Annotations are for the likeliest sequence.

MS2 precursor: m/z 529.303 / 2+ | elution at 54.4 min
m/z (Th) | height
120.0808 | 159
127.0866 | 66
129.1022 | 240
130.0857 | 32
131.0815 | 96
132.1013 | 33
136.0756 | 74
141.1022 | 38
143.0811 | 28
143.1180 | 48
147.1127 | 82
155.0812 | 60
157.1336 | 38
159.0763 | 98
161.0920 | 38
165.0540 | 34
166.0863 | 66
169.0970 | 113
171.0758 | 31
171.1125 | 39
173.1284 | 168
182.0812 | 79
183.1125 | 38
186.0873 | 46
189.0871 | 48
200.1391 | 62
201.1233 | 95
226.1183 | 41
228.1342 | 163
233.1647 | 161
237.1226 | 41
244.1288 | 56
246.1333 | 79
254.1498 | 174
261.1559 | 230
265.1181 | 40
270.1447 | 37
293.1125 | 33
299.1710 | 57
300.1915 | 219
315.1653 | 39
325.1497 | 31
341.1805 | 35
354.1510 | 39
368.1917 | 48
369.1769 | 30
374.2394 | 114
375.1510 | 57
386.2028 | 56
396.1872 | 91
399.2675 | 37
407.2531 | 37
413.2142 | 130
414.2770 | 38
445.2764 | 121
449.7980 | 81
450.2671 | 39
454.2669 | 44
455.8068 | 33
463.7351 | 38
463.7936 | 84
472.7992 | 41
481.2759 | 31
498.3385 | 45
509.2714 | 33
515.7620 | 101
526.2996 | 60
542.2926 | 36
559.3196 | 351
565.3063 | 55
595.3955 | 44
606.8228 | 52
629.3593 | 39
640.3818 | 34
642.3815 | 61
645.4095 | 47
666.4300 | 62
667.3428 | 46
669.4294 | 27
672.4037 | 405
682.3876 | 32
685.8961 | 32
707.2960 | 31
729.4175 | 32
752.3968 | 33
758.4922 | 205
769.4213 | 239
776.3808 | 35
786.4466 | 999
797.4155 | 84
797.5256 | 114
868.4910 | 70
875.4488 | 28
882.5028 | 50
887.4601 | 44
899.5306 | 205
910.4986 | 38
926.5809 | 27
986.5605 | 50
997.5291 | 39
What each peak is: 147.1127 -> y1+ +K, 261.1559 -> y2+ +N, 374.2394 -> y3+ +I, 445.2764 -> y4+ +A, 559.3196 -> y5+ +N, 672.4037 -> y6+ +L, 786.4466 -> y7+ +N, 899.5306 -> y8+ +I, 450.2671 -> y8++, 986.5605 -> y9+ +S, 159.0763 -> b2+ +AS, 386.2028 -> b4+ +IN, 129.1022 -> y1-H2O+, 130.0857 -> y1-NH3+, 244.1288 -> y2-NH3+, 542.2926 -> y5-NH3+, 769.4213 -> y7-NH3+, 882.5028 -> y8-NH3+, 254.1498 -> b3-H2O+, 368.1917 -> b4-H2O+, 369.1769 -> b4-NH3+, 481.2759 -> b5-H2O+, 667.3428 -> b7-NH3+, 131.0815 -> a2+, 173.1284 -> int(SI-CO), 183.1125 -> int(SI-H2O), 186.0873 -> int(NA), 200.1391 -> int(IN-CO), 201.1233 -> int(SI), 228.1342 -> int(IN), 299.1710 -> int(LNA), 315.1653 -> int(SIN), 413.2142 -> int(NLNA)
Possible peptides:
1. ASINLNAINK, probability 99%
PTMs: none
Elemental formula: C45H80N14O15
Calculated mass: 1056.5928 Da
Matched intensity: 55%
Bond coverage: 9 of 9
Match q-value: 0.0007
Organism: Homo sapiens
Neutral mass: 1056.591 Da

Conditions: This sample is of Homo sapiens origin. Experimental condition: extract: HLA-I bound peptides (immunoprecipitation). No protease digestion was performed before the peptides were measured. Which instrument and fragmentation? Orbitrap Fusion Lumos and HCD.